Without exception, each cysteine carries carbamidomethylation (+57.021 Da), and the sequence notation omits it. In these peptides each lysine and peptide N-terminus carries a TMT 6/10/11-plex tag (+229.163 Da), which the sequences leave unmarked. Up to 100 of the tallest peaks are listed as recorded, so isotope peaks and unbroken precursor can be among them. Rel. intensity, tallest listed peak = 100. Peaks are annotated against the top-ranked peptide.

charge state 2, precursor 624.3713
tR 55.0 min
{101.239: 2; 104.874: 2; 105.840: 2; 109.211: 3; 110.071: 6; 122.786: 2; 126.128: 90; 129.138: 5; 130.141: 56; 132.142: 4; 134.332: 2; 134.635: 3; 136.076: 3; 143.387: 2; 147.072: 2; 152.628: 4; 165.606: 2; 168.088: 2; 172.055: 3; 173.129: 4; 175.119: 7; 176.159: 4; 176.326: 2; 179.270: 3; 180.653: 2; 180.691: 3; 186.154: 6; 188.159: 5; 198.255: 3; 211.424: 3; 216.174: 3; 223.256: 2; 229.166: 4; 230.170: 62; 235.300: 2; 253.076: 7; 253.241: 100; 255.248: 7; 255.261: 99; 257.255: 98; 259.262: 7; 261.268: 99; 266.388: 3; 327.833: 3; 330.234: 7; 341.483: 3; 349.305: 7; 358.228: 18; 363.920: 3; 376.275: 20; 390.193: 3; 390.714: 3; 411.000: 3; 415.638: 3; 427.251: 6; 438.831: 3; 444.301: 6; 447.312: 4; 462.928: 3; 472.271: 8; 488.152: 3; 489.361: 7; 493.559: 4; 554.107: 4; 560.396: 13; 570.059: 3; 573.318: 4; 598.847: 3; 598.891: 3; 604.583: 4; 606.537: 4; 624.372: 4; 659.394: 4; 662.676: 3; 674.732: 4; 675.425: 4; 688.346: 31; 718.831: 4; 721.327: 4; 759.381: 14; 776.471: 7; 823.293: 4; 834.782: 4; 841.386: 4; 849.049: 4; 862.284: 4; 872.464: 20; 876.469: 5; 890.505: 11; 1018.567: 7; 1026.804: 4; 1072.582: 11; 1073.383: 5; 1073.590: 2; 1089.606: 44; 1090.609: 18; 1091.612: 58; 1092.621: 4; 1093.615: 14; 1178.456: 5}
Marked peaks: 376.275 y(1), 489.361 y(2), 560.396 y(3), 675.425 y(4), 776.471 y(5), 890.505 y(6), 358.228 b(1), 472.271 b(2), 573.318 b(3), 688.346 b(4), 759.381 b(5), 872.464 b(6), 330.234 a(1), 624.372 p^2+, 230.170 tag ion, 126.128 reporter, 129.138 reporter, 130.141 reporter
Best candidate: QNTDAIK
Probability correct: 0.99
Elemental formula: C48[13C]8H96N12[15N]2O17
Calculated monoisotopic mass: 1246.7287 Da
Precursor error: -0.5 ppm
Matched intensity: 32%
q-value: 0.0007
Taxon: Mytilus galloprovincialis
Observed mass: 1246.728 Da
Order not fixed by the main ion series: none

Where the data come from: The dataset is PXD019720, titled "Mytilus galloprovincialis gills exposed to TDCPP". Sample organism: Mytilus galloprovincialis. Experimental condition: run type: fraction series; material: gills; mixed conditions: control, solvent control (acetone) and TDCPP 10 µg/L at 7 and 28 days; extract: high pH reversed-phase peptide fraction; fraction: fraction 4. The digestion used trypsin. Measured on LTQ Orbitrap Elite.